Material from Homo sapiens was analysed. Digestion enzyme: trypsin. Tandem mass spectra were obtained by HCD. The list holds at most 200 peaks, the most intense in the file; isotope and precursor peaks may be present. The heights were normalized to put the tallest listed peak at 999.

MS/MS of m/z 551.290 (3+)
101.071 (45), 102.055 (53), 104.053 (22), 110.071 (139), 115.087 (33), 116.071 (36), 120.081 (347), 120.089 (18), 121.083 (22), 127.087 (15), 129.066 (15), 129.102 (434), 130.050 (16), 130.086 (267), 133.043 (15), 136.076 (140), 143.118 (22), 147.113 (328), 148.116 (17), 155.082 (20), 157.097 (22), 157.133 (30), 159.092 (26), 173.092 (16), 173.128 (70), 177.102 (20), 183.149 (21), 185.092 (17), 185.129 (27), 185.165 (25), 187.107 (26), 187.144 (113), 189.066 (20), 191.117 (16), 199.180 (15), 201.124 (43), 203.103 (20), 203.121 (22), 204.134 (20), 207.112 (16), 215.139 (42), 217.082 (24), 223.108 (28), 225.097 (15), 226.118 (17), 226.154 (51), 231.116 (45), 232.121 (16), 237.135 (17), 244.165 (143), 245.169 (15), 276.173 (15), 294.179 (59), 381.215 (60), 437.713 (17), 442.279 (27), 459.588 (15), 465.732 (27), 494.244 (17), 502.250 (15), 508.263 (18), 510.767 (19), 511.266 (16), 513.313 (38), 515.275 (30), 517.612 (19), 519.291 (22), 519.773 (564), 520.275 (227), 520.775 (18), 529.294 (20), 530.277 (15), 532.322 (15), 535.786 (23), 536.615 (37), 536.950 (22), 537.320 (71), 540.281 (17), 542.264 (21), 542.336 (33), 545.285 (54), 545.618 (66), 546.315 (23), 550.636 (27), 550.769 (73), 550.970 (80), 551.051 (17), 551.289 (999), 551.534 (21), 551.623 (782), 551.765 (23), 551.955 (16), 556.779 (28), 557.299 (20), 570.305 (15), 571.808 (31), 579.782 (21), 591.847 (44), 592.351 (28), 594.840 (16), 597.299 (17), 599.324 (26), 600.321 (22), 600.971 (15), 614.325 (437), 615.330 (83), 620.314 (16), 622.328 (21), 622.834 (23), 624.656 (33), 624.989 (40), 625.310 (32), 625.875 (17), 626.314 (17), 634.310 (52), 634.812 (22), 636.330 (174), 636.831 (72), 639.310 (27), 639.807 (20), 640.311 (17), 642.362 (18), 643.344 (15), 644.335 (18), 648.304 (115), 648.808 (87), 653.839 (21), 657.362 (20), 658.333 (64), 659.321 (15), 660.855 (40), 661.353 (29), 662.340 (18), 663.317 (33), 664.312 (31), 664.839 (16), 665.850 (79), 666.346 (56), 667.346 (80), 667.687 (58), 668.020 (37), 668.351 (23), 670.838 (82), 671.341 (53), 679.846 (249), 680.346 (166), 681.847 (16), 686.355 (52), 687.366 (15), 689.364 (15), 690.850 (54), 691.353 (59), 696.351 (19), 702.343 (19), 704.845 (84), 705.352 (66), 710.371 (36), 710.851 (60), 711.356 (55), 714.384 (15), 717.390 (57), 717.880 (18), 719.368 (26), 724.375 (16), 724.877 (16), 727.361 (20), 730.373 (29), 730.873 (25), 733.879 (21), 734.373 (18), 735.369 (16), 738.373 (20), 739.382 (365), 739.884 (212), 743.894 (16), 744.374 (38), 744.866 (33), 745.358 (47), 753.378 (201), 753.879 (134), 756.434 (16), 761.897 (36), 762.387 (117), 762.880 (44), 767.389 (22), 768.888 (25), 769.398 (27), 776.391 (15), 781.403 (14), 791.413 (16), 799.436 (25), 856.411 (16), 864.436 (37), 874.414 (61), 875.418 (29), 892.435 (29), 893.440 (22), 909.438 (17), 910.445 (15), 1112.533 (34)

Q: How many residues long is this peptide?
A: A total of 13 residues.

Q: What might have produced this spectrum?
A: TLQRDC[+57.0215]RVLESFK 99%

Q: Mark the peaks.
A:
101.071,immonium Q
102.055,immonium E
120.081,immonium F
121.083,immonium F isotope
129.102,y_1-H2O
130.086,y_1-NH3
133.043,immonium C(cam)
147.113,y_1
148.116,y_1 isotope
187.144,a_2
215.139,b_2
217.082,internal ES
276.173,y_2-H2O
294.179,y_2
381.215,y_3
465.732,b_7++
510.767,y_8-H2O++
511.266,y_8-H2O++ isotope
517.612,y_12+++
519.773,y_8++
520.275,y_8++ isotope
520.775,y_8++ 2nd isotope
529.294,internal C[+57.0215]RVL
545.285,precursor-H2O+++
545.618,precursor-NH3+++
551.289,precursor+++
551.623,precursor+++ isotope
551.955,precursor+++ 2nd isotope
571.808,b_9++
597.299,b_5-NH3
614.325,b_5
615.330,b_5 isotope
636.330,b_10++
636.831,b_10++ isotope
670.838,b_11-H2O++
671.341,b_11-H2O++ isotope
679.846,b_11++
680.346,b_11++ isotope
710.851,y_11-NH3++
711.356,y_11-NH3++ isotope
719.368,y_11++
744.374,b_12-H2O++
744.866,b_12-NH3++
753.378,b_12++
753.879,b_12++ isotope
767.389,y_12-NH3++